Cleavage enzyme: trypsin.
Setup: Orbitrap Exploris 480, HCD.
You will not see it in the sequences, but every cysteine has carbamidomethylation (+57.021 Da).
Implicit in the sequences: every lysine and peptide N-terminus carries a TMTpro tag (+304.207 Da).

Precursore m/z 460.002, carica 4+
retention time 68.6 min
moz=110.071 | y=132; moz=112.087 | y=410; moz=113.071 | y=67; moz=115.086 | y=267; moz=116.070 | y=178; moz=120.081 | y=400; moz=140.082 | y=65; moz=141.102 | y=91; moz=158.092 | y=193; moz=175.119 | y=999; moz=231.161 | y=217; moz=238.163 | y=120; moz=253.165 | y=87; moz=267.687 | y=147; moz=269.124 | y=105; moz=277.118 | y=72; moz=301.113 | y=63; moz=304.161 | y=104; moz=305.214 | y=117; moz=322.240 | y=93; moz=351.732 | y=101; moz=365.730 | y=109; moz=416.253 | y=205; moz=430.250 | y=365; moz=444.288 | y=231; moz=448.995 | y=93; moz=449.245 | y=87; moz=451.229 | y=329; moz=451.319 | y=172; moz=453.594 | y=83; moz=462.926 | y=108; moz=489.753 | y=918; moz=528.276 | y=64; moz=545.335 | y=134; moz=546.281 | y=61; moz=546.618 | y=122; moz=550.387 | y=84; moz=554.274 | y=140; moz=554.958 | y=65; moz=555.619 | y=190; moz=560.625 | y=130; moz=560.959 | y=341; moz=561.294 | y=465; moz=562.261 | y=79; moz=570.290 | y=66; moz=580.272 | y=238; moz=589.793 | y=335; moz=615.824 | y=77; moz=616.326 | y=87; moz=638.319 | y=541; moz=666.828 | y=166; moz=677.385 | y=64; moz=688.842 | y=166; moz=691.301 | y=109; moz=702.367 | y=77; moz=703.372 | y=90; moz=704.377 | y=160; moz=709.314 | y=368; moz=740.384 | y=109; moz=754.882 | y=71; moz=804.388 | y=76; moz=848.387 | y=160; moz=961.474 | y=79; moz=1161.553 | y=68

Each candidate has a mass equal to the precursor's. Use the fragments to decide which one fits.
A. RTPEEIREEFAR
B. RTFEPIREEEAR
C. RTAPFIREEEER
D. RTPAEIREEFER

The answer is RTPAEIREEFER, option D. The counts of b and y ions that match are 6 for A, 5 for B, 9 for C and 15 for D.

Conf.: 99%
Fragment ions:
| m/z | ion |
|---|---|
| 112.087 | R-NH3 immonium |
| 120.081 | F immonium |
| 158.092 | y1-NH3+ |
| 175.119 | y1+ |
| 231.161 | b1++ |
| 277.118 | EF internal |
| 304.161 | y2+ |
| 305.214 | intact tag |
| 365.730 | b4++ |
| 430.250 | b5++ |
| 451.229 | y3+ |
| 462.926 | b9+++ |
| 489.753 | y7++ |
| 528.276 | EIRE internal |
| 545.335 | b2-NH3+ |
| 554.274 | y8++ |
| 554.958 | b11+++ |
| 562.261 | y4-H2O+ |
| 580.272 | y4+ |
| 589.793 | y9++ |
| 638.319 | y10++ |
| 688.842 | y11++ |
| 691.301 | y5-H2O+ |
| 709.314 | y5+ |
| 848.387 | y6-NH3+ |
| 961.474 | y7-NH3+ |
| 1161.553 | y9-NH3+ |